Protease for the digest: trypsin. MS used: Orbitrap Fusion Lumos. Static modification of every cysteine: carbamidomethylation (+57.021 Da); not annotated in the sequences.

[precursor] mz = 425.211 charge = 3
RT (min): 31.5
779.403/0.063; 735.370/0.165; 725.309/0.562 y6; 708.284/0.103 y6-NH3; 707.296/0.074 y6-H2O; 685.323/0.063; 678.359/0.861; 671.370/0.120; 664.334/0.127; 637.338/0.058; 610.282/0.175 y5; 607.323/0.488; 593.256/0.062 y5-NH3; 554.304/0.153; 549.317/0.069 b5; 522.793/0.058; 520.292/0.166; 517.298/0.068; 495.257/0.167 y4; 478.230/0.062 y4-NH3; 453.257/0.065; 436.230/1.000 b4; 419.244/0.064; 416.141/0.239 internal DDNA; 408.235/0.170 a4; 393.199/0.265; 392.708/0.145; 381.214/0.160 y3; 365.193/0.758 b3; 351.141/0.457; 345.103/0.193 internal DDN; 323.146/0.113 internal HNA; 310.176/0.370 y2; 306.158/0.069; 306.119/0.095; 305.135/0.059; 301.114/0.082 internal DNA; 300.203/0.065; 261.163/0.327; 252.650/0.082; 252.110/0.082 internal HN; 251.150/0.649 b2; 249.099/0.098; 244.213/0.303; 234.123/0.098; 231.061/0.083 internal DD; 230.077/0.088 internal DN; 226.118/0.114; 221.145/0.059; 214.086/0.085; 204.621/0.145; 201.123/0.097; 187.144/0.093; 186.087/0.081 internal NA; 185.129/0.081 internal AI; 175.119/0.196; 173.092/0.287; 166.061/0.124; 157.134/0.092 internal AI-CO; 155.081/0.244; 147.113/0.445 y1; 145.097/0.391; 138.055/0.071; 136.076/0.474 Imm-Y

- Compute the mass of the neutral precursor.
  Mass (neutral) 1272.611 Da, computed as (m/z − 1.00728) × 3.

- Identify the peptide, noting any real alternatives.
  IHNAIDDNAYK - 99%
Further peaks fit a co-eluting peptide: ATASTLMR (2+, m/z 425.73): 173.092 [b2], 175.119 [y1], 306.158 [y2], 419.244 [y3], 520.292 [y4], 607.323 [y5], 678.359 [y6], 779.403 [y7]